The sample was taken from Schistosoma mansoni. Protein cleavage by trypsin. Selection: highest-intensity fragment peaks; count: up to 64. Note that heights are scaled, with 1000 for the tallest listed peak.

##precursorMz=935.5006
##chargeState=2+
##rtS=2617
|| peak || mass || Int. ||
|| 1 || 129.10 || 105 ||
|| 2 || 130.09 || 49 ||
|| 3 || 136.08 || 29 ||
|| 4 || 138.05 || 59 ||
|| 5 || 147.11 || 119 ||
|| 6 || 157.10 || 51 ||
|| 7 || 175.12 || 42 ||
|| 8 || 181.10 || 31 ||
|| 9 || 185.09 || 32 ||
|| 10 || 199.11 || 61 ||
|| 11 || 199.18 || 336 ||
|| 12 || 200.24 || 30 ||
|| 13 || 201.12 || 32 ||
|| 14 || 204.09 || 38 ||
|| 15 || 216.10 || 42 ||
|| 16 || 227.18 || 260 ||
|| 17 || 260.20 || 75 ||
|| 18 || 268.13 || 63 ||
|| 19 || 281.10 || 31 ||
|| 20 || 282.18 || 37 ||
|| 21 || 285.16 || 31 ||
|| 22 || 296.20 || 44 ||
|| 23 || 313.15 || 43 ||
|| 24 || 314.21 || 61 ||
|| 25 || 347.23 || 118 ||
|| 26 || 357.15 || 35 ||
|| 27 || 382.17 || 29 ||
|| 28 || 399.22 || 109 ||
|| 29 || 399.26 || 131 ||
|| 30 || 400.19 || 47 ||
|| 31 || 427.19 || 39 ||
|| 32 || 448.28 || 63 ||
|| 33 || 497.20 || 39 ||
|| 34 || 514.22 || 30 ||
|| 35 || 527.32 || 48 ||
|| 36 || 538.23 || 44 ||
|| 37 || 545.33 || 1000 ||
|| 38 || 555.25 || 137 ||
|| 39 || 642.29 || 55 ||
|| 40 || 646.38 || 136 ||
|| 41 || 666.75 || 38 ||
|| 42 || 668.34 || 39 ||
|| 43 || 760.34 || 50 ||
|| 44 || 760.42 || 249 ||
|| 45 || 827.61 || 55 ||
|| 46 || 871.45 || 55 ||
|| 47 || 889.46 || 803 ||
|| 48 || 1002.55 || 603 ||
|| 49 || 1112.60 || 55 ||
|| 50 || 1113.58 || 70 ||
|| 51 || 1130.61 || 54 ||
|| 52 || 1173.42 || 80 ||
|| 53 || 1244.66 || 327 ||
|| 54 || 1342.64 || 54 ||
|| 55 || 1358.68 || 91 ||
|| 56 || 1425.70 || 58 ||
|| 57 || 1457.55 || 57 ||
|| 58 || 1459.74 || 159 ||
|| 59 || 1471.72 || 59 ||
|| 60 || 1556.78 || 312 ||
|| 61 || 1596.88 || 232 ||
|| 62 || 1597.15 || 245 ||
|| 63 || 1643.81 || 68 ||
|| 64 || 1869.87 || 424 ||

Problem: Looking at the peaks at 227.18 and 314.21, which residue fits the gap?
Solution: Subtraction gives 87.03, which matches the residue mass of serine (S) (87.03).

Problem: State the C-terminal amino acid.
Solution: Lysine, written K.

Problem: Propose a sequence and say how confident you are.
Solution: LISPTNNQIENTPTSLK, firm

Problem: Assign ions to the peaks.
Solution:
y5+	545.33
y8+	889.46
y9+	1002.55
a2+	199.18
y11+	1244.66
y14+	1556.78
b2+	227.18
y7+	760.42
y13+	1459.74
internal PTNNQ	555.25
y6+	646.38
y1+	147.11
y3+	347.23
internal ISPT	399.22
y1-H2O+	129.10
y12+	1358.68
y2+	260.20
y10-NH3+	1113.58
y15+	1643.81
y4+	448.28
internal PT	199.11
b3+	314.21
y10-H2O+	1112.60
y8-H2O+	871.45
y10+	1130.61
internal SP-CO	157.10
y1-NH3+	130.09
y5-H2O+	527.32
internal SPTN	400.19
b3-H2O+	296.20
internal PTN	313.15
internal TN	216.10
internal PTNN	427.19
internal NNQ	357.15
internal SP	185.09
internal IS	201.12
internal PT-H2O	181.10